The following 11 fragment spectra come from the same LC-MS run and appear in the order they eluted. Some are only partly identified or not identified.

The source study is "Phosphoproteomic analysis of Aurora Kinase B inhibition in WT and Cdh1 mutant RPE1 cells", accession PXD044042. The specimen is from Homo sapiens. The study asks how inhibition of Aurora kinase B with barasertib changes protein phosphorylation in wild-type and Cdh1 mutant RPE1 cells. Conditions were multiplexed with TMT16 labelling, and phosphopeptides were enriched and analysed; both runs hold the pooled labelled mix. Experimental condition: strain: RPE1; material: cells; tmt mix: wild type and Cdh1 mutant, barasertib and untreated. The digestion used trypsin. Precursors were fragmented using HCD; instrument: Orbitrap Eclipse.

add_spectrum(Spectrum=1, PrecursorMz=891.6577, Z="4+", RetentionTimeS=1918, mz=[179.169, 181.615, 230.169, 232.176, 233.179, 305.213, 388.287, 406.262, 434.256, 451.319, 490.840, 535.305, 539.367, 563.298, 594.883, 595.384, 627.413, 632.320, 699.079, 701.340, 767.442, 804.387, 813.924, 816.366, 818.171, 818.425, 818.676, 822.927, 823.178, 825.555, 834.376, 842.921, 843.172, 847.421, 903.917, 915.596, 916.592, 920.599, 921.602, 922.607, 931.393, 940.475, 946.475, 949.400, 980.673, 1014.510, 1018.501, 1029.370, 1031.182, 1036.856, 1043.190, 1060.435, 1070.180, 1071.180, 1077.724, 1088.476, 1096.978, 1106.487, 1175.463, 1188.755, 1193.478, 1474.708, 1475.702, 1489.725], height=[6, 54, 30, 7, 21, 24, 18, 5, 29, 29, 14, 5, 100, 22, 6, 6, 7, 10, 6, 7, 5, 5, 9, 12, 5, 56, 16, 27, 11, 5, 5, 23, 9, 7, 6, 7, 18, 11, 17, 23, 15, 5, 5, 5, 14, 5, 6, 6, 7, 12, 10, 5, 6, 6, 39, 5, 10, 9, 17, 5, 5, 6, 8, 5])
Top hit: no peptide assigned

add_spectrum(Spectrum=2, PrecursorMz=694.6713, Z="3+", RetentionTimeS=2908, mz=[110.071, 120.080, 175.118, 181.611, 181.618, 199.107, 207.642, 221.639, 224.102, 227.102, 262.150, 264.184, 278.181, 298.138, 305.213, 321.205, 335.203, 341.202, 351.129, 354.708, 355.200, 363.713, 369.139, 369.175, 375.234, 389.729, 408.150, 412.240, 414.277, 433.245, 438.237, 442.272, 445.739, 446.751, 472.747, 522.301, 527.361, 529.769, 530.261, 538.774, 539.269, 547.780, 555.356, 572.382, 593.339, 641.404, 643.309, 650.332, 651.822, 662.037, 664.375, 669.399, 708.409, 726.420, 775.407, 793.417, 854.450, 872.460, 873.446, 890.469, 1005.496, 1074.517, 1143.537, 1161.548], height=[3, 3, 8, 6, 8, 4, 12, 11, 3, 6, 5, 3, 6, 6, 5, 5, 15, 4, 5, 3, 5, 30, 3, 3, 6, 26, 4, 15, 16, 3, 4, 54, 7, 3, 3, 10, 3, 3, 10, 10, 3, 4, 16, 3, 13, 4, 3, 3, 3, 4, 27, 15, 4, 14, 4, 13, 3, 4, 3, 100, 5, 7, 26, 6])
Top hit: [+304.2071]-HLNGPSS[+79.9663]DPEAAFLSR
Conf.: low
Also possible: [+304.2071]-HLNGPS[+79.9663]SDPEAAFLSR [low]
Too few site-determining ions to place the modification firmly.
From protein: Serine/threonine-protein kinase WNK1 (WNK1, Q9H4A3); Position in protein: 2006-2021; Taxon: Homo sapiens
Explained peaks, assuming the first: 110.071 is imm(H), 120.080 is imm(F), 175.118 is y1, 199.107 is int. PE-CO, 221.639 is b1^2, 227.102 is int. PE, 262.150 is y2, 278.181 is b2^2, 298.138 is int. PEA, 305.213 is whole tag, 335.203 is b3^2, 354.708 is b4-H2O^2, 355.200 is b4-NH3^2, 363.713 is b4^2, 369.175 is int. PEAA, 375.234 is y3, 412.240 is b5^2, 414.277 is a1, 442.272 is b1, 445.739 is y8^2, 446.751 is b6-H2O^2, 522.301 is y4, 527.361 is a2, 547.780 is b8-H3PO4^2, 555.356 is b2, 593.339 is y5, 641.404 is a3, 664.375 is y6, 669.399 is b3, 708.409 is b4-H2O, 726.420 is b4, 775.407 is y7-H2O, 793.417 is y7, 872.460 is y8-H2O, 873.446 is y8-NH3, 890.469 is y8, 1005.496 is y9, 1074.517 is y10-H3PO4, 1161.548 is y11-H3PO4

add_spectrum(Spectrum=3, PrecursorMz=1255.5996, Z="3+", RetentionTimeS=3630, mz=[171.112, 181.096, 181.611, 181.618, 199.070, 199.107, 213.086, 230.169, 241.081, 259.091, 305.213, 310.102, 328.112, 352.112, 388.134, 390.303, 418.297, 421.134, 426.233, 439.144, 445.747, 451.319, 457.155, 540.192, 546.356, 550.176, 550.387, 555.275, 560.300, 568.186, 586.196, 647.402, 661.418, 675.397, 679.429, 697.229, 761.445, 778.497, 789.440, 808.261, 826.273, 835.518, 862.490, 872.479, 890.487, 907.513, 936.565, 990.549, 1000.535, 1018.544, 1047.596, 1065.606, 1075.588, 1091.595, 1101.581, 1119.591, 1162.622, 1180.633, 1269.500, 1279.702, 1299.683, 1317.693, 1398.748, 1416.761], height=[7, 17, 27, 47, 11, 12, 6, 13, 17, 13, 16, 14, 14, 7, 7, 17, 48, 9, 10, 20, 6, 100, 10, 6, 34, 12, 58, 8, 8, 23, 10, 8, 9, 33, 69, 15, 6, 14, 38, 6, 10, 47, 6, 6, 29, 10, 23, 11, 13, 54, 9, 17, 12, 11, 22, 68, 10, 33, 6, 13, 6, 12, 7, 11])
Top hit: [+304.2071]-IQENTQTPTVQEES[+79.9663]EEEEVDETGVEVK[+304.2071]
Conf.: high
Modified residues: a TMTpro tag on the N-terminus, phosphorylation on S14 and a TMTpro tag on K27; Molecular formula: C142[13C]14H253N34[15N]4O66P; Matched intensity: 76%; Peptide ends: one end was not made by the enzyme
Explained peaks: 171.112 is int. TP-CO, 181.096 is int. TP-H2O, 199.107 is int. TP, 241.081 is int. EE-H2O, 259.091 is int. EE, 305.213 is whole tag, 388.134 is int. EEE, 390.303 is a1, 418.297 is b1, 426.233 is int. PTVQ, 451.319 is y1, 546.356 is b2, 550.387 is y2, 555.275 is int. PTVQE, 647.402 is a3, 661.418 is y3-H2O, 675.397 is b3, 679.429 is y3, 761.445 is a4, 778.497 is y4, 789.440 is b4, 835.518 is y5, 862.490 is a5, 872.479 is b5-H2O, 890.487 is b5, 936.565 is y6, 990.549 is a6, 1000.535 is b6-H2O, 1018.544 is b6, 1047.596 is y7-H2O, 1065.606 is y7, 1091.595 is a7, 1101.581 is b7-H2O, 1119.591 is b7, 1162.622 is y8-H2O, 1180.633 is y8, 1279.702 is y9, 1299.683 is b9-H2O, 1317.693 is b9, 1398.748 is b10-H2O, 1416.761 is b10

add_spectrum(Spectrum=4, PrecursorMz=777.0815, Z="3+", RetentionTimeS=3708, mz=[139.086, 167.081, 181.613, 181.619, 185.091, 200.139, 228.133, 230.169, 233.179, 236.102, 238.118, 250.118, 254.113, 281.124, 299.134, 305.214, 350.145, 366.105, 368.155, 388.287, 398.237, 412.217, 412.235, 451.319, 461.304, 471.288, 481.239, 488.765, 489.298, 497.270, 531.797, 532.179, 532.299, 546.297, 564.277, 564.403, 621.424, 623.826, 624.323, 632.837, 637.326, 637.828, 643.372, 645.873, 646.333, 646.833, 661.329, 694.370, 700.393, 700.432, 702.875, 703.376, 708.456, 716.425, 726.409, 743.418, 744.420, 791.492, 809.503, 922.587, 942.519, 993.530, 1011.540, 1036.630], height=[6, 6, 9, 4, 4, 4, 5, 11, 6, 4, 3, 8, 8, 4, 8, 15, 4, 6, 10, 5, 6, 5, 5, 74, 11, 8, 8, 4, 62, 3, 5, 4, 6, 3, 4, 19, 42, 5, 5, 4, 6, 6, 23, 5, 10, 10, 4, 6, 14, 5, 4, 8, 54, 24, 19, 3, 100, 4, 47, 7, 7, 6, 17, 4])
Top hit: [+304.2071]-PSPGTPTS[+79.9663]PSNLTSGLK[+304.2071]
Conf.: fairly high
Also possible: [+304.2071]-PSPGTPTSPS[+79.9663]NLTSGLK[+304.2071] [very low]
Too few site-determining ions to place the modification firmly.
Modified residues: a TMTpro tag on the N-terminus, phosphorylation on S8 and a TMTpro tag on K17; Molecular formula: C86[13C]14H168N21[15N]4O35P; Matched intensity: 72%; From protein: Regulation of nuclear pre-mRNA domain-containing protein 2 (RPRD2, Q5VT52); Position in protein: 478-494; Taxon: Homo sapiens
Explained peaks, assuming the first: 167.081 is int. SP-H2O, 185.091 is int. SP, 200.139 is int. NL-CO, 228.133 is int. NL, 281.124 is int. PSN-H2O, 299.134 is int. PSN, 305.214 is whole tag, 366.105 is int. PTS[+79.9663], 412.217 is int. PSNL, 451.319 is y1, 461.304 is a2, 471.288 is b2-H2O, 489.298 is b2, 564.403 is y2, 621.424 is y3, 643.372 is b4, 708.456 is y4, 716.425 is a5, 726.409 is b5-H2O, 744.420 is b5, 791.492 is y5-H2O, 809.503 is y5, 922.587 is y6, 942.519 is b7, 1011.540 is b8-H3PO4, 1036.630 is y7

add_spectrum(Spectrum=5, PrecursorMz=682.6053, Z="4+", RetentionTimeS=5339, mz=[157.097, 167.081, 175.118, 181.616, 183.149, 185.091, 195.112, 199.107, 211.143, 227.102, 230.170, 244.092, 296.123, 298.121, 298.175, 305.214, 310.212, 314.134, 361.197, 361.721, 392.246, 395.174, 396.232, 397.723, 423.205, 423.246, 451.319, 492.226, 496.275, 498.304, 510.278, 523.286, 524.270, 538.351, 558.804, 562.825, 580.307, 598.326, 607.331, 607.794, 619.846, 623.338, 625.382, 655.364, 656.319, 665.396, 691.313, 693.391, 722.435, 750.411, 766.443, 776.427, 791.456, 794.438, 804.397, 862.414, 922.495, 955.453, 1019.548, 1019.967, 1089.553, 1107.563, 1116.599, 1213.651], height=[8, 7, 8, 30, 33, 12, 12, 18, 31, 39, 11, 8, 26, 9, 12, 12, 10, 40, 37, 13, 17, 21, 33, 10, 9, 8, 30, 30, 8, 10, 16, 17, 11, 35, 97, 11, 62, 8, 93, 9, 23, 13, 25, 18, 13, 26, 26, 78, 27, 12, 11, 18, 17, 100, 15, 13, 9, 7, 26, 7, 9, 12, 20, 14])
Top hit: [+304.2071]-SMGLTPESPIVPPPMS[+79.9663]PSSK[+304.2071]
Conf.: high
Modified residues: a TMTpro tag on the N-terminus, phosphorylation on S16 and a TMTpro tag on K20; Molecular formula: C105[13C]14H198N23[15N]4O38PS2; Matched intensity: 77%; From protein: Isoform 2B of Cytoplasmic dynein 1 intermediate chain 2 (DYNC1I2, Q13409-2); Position in protein: 66-85; Taxon: Homo sapiens; Peptide ends: one end was not made by the enzyme
Explained peaks: 157.097 is int. SP-CO, 167.081 is int. SP-H2O, 183.149 is int. PI-CO, 185.091 is int. SP, 195.112 is int. PP, 199.107 is int. TP, 211.143 is int. PI, 227.102 is int. PE, 296.123 is int. PES-H2O, 298.175 is int. SPI, 305.214 is whole tag, 310.212 is int. PIV, 314.134 is int. PES, 361.721 is y4^2, 392.246 is b1, 396.232 is y5-H3PO4^2, 423.205 is int. PPPM, 451.319 is y1, 510.278 is y7-H3PO4^2, 523.286 is b2, 524.270 is int. PESPI, 538.351 is y2, 558.804 is y8-H3PO4^2, 580.307 is b3, 607.331 is y9-H3PO4^2, 607.794 is y8^2, 623.338 is int. PESPIV, 625.382 is y3, 656.319 is y9^2, 665.396 is a4, 693.391 is b4, 722.435 is y4, 766.443 is a5, 776.427 is b5-H2O, 791.456 is y5-H3PO4, 794.438 is b5, 922.495 is y6-H3PO4, 1019.548 is y7-H3PO4, 1089.553 is b8-H2O, 1107.563 is b8, 1116.599 is y8-H3PO4, 1213.651 is y9-H3PO4

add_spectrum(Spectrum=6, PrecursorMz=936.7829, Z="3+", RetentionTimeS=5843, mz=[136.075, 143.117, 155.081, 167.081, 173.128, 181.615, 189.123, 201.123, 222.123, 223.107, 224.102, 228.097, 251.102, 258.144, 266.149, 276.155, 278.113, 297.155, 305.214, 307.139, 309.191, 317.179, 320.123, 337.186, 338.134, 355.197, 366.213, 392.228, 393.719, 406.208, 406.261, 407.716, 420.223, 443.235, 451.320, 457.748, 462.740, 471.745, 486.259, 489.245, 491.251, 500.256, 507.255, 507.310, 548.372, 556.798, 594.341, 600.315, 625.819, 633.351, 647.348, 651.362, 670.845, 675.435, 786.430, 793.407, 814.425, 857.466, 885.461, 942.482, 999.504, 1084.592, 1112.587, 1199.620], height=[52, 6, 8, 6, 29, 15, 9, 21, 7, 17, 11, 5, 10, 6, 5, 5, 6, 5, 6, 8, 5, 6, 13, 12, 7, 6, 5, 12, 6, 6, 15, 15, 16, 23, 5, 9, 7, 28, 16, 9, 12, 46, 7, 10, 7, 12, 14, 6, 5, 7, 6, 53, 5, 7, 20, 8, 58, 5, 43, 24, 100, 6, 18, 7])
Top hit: [+304.2071]-TTSGYAGGLSSAYGGLTS[+79.9663]PGLSYSLG
Conf.: low
Also possible: [+304.2071]-TTSGYAGGLSS[+79.9663]AYGGLTSPGLSYSLG [very low]; [+304.2071]-TTSGYAGGLSSAYGGLT[+79.9663]SPGLSYSLG [very low]
Too few site-determining ions to place the modification firmly.
From protein: Keratin, type II cytoskeletal 8 (KRT8, P05787); Position in protein: 415-440; Taxon: Homo sapiens
Explained peaks, assuming the first: 136.075 is imm(Y), 155.081 is int. PG, 173.128 is int. LS-CO, 189.123 is y2, 201.123 is int. LS, 223.107 is int. SY-CO, 251.102 is int. SY, 258.144 is y3-H2O, 276.155 is y3, 278.113 is int. YGG, 305.214 is whole tag, 320.123 is int. SYS-H2O, 338.134 is int. SYS, 355.197 is int. PGLS, 406.261 is b1, 507.310 is b2, 594.341 is b3, 633.351 is b4-H2O, 651.362 is b4, 786.430 is a5, 793.407 is y8, 814.425 is b5, 857.466 is a6, 885.461 is b6, 942.482 is b7, 999.504 is b8, 1084.592 is a9, 1112.587 is b9, 1199.620 is b10

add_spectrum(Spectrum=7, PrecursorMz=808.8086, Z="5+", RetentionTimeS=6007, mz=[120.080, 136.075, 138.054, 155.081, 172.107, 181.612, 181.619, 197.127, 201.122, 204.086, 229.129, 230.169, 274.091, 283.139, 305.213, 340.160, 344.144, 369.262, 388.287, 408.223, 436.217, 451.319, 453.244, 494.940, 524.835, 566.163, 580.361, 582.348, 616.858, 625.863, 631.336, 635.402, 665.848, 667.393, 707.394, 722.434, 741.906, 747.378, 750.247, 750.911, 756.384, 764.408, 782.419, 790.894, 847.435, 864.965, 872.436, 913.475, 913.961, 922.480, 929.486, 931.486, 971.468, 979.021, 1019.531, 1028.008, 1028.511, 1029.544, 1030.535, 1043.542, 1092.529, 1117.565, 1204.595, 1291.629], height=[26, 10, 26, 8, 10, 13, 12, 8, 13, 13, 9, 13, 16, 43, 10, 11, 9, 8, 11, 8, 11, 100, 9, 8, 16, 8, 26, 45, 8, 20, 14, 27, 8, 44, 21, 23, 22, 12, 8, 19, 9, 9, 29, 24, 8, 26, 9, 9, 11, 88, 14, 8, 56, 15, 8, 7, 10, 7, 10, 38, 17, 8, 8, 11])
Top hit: [+304.2071]-K[+304.2071]ISEN[+0.9840]S[+79.9663]YSLDDLEIGPGQLSSSTFDSEK[+304.2071]
Conf.: fairly high
Modified residues: a TMTpro tag on the N-terminus, a TMTpro tag on K1, deamidation on N5, phosphorylation on S6 and a TMTpro tag on K28; Molecular formula: C154[13C]21H279N34[15N]6O65P; Matched intensity: 74%; From protein: LIM domain and actin-binding protein 1 (LIMA1, Q9UHB6); Position in protein: 223-250; Taxon: Homo sapiens
Explained peaks: 120.080 is imm(F), 136.075 is imm(Y), 155.081 is int. GP, 201.122 is int. IS, 283.139 is int. PGQ, 305.213 is whole tag, 340.160 is int. GPGQ, 344.144 is int. LDD, 369.262 is b1^2, 451.319 is y1, 524.835 is b4-H2O^2, 580.361 is y2, 582.348 is b5-H2O^2, 625.863 is b6-H3PO4^2, 665.848 is b6-H2O^2, 667.393 is y3, 707.394 is b7-H3PO4^2, 747.378 is b7-H2O^2, 750.911 is b8-H3PO4^2, 756.384 is b7^2, 764.408 is y4-H2O, 782.419 is y4, 790.894 is b8-H2O^2, 847.435 is b9-H2O^2, 864.965 is b10-H3PO4^2, 872.436 is y14^2, 913.961 is b10^2, 922.480 is b11-H3PO4^2, 929.486 is y5, 971.468 is b11^2, 979.021 is b12-H3PO4^2, 1028.008 is b12^2, 1028.511 is b12^2+i, 1030.535 is y6, 1043.542 is b13-H3PO4^2, 1092.529 is b13^2, 1117.565 is y7, 1204.595 is y8, 1291.629 is y9

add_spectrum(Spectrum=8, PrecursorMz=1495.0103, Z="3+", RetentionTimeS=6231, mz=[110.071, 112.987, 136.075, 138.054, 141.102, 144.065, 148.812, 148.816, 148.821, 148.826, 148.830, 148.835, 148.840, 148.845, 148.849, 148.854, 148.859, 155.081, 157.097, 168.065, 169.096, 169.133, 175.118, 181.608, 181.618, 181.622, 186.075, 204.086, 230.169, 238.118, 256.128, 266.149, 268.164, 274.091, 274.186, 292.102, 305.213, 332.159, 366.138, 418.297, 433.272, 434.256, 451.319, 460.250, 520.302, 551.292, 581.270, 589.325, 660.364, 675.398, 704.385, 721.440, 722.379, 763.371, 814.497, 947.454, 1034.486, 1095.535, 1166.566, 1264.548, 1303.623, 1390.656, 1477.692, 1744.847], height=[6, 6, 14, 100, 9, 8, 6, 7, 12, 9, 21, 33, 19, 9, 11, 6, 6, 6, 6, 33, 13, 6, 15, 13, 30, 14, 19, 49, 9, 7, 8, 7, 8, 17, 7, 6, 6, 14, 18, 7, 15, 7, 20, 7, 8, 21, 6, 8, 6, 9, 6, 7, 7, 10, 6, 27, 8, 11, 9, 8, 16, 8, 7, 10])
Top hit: [+304.2071]-QSS[+79.9663]ASGYQAPSTPSFPVS[+79.9663]PAYYPGLSSPATSPSPDSAAFR with an M+1 precursor
Conf.: very low
Also possible: [+304.2071]-QSS[+79.9663]ASGYQAPST[+79.9663]PSFPVSPAYYPGLSSPATSPSPDSAAFR with an M+1 precursor [very low]; [+304.2071]-QSS[+79.9663]ASGYQAPS[+79.9663]TPSFPVSPAYYPGLSSPATSPSPDSAAFR with an M+1 precursor [very low]; [+304.2071]-QSS[+79.9663]ASGYQAPSTPS[+79.9663]FPVSPAYYPGLSSPATSPSPDSAAFR with an M+1 precursor [very low]
Too few site-determining ions to place the modification firmly.
Explained peaks, assuming the first: 136.075 is imm(Y), 175.118 is y1, 238.118 is int. APS-H2O, 256.128 is int. APS, 268.164 is int. PGL, 305.213 is whole tag, 332.159 is int. PSF, 433.272 is b1, 520.302 is b2, 551.292 is y5, 589.325 is b3-H3PO4, 660.364 is b4-H3PO4, 763.371 is y7, 947.454 is y9, 1034.486 is y10, 1095.535 is b8-H3PO4, 1166.566 is b9-H3PO4, 1264.548 is b9, 1303.623 is y13, 1390.656 is y14, 1477.692 is y15, 1744.847 is y18

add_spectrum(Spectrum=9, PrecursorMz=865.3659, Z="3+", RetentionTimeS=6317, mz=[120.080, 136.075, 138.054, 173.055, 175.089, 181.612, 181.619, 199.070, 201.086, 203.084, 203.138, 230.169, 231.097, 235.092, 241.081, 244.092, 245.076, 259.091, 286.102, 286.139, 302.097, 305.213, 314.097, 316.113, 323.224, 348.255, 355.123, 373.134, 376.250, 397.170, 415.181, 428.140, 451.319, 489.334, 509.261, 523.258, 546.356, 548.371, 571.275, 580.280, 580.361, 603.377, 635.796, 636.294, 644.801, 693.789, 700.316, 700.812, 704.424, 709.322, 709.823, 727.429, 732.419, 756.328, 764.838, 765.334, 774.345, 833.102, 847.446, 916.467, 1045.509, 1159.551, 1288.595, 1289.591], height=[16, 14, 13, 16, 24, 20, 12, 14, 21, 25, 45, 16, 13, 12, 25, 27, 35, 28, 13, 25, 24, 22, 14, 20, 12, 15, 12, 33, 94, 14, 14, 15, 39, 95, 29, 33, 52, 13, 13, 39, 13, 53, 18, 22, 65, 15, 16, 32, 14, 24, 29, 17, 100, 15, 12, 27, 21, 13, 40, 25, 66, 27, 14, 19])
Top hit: [+304.2071]-ALGGEDS[+79.9663]ENEEELGDEAMMAL
Conf.: high
Modified residues: a TMTpro tag on the N-terminus and phosphorylation on S7; Molecular formula: C96[13C]7H166N23[15N]2O46PS2; Matched intensity: 49%; From protein: Myb-binding protein 1A (MYBBP1A, Q9BQG0); Position in protein: 769-789; Taxon: Homo sapiens; Peptide ends: one end was not made by the enzyme
Explained peaks: 203.138 is y2, 244.092 is int. GGE, 286.139 is int. LGD, 302.097 is int. GED, 305.213 is whole tag, 316.113 is int. DEA, 348.255 is a1, 355.123 is int. ENE-H2O, 373.134 is int. ENE, 376.250 is b1, 415.181 is int. ELGD, 489.334 is b2, 546.356 is b3, 603.377 is b4, 704.424 is a5, 732.419 is b5, 847.446 is b6, 916.467 is b7-H3PO4, 1045.509 is b8-H3PO4, 1159.551 is b9-H3PO4, 1288.595 is b10-H3PO4, 1289.591 is b10-H3PO4+i

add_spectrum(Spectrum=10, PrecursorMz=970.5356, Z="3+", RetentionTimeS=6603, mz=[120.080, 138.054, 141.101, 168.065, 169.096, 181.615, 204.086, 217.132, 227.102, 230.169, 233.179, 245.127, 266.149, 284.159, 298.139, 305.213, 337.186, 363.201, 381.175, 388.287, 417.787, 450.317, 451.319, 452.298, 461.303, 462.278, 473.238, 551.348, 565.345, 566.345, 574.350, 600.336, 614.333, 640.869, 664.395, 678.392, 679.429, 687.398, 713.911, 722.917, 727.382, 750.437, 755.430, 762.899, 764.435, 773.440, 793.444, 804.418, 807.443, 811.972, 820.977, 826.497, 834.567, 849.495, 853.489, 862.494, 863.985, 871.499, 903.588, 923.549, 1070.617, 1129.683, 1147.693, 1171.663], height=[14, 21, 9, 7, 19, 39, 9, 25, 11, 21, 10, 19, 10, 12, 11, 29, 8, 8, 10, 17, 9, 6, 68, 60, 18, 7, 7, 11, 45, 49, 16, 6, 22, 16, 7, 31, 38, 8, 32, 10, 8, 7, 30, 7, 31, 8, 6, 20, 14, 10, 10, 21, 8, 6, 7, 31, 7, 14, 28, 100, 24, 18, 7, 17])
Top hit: [+304.2071]-PK[+304.2071]S[+79.9663]PEPEATLTFPFLDK[+304.2071]
Conf.: high
Modified residues: a TMTpro tag on the N-terminus, a TMTpro tag on K2, phosphorylation on S3 and a TMTpro tag on K17; Molecular formula: C114[13C]21H213N22[15N]6O39P; Matched intensity: 65%; From protein: LIM and calponin homology domains-containing protein 1 (LIMCH1, Q9UPQ0); Position in protein: 716-732; Taxon: Homo sapiens
Explained peaks: 120.080 is imm(F), 217.132 is int. FP-CO, 227.102 is int. PE, 245.127 is int. FP, 298.139 is int. PEA, 305.213 is whole tag, 417.787 is b2^2, 451.319 is y1, 452.298 is b3-H3PO4^2, 462.278 is y5^2, 473.238 is int. PFLD, 565.345 is b5-H3PO4^2, 566.345 is y2, 614.333 is b5^2, 678.392 is b7-H3PO4^2, 679.429 is y3, 713.911 is b8-H3PO4^2, 727.382 is b7^2, 762.899 is b8^2, 764.435 is b9-H3PO4^2, 793.444 is y11^2, 804.418 is b9-H2O^2, 820.977 is b10-H3PO4^2, 826.497 is y4, 834.567 is b2, 871.499 is b11-H3PO4^2, 903.588 is b3-H3PO4, 923.549 is y5, 1070.617 is y6, 1129.683 is b5-H3PO4, 1171.663 is y7

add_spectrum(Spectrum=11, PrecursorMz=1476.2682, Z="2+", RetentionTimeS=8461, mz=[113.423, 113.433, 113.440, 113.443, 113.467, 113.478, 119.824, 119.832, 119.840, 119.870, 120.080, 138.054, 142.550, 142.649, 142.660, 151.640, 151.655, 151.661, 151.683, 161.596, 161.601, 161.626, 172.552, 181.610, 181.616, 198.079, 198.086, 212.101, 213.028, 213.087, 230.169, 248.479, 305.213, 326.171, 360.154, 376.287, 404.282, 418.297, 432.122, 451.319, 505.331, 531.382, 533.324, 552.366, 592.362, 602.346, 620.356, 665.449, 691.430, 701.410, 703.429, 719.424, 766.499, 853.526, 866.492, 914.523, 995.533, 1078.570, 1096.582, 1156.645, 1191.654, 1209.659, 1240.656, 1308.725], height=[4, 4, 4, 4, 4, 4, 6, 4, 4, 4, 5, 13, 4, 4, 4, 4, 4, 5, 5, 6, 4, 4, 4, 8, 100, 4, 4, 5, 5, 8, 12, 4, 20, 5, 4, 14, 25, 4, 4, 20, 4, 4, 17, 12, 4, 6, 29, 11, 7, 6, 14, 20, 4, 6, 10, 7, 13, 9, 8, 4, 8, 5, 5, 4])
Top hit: [+304.2071]-VESVFETLVEDSAEEESTLTK[+304.2071] with an M+1 precursor
Conf.: high
Modified residues: a TMTpro tag on the N-terminus and a TMTpro tag on K21; Molecular formula: C116[13C]14H210N24[15N]4O48; Matched intensity: 48%; From protein: Hypoxia up-regulated protein 1 (HYOU1, Q9Y4L1); Position in protein: 556-576; Taxon: Homo sapiens
Explained peaks: 120.080 is imm(F), 305.213 is whole tag, 376.287 is a1, 404.282 is b1, 451.319 is y1, 505.331 is a2, 533.324 is b2, 552.366 is y2, 592.362 is a3, 602.346 is b3-H2O, 620.356 is b3, 665.449 is y3, 691.430 is a4, 701.410 is b4-H2O, 719.424 is b4, 766.499 is y4, 853.526 is y5, 866.492 is b5, 995.533 is b6, 1078.570 is b7-H2O, 1096.582 is b7, 1191.654 is b8-H2O, 1209.659 is b8, 1240.656 is y8, 1308.725 is b9